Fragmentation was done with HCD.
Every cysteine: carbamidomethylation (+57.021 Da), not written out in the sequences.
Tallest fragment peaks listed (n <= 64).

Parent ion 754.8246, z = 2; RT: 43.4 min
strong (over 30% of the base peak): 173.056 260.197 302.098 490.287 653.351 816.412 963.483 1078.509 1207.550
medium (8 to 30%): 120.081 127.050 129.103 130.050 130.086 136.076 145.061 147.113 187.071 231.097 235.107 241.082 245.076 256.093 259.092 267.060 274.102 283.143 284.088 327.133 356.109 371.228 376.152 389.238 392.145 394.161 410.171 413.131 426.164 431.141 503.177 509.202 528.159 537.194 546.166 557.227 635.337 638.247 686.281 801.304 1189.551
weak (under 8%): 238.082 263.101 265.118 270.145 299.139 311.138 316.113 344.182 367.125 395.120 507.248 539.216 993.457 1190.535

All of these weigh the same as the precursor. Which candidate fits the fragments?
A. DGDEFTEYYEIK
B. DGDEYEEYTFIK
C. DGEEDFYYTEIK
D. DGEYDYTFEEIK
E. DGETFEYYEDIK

C. Series b and y, matched ions: 4 for A, 3 for B, 13 for C, 6 for D and 5 for E.

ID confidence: very strong, 99%
Matched peaks:
y5 653.35
y6 816.41
y8 1078.51
y4 490.29
b3 302.10
y9 1207.55
b2 173.06
y7 963.48
y2 260.20
b3-H2O 284.09
y1 147.11
Imm-Y 136.08
Imm-F 120.08
a2 145.06
int(EE-H2O) 241.08
int(GE) 187.07
y3-H2O 371.23
y9-H2O 1189.55
y3 389.24
int(EE) 259.09
b4 431.14
b4-H2O 413.13
int(YTE) 394.16
y1-NH3 130.09
y1-H2O 129.10
b5-H2O 528.16
int(TE) 231.10
b5 546.17
a3 274.10
int(ED) 245.08
int(DFY) 426.16
int(YYTE) 557.23
int(YTE-H2O) 376.15
int(YY) 327.13
int(DF-CO) 235.11
int(EDF) 392.15
y5-H2O 635.34
int(FY-CO) 283.14
int(GEE) 316.11
int(YY-CO) 299.14
int(DF) 263.10
int(TEI) 344.18
y9-NH3 1190.54
int(YT) 265.12
int(YTEI) 507.25
int(FY) 311.14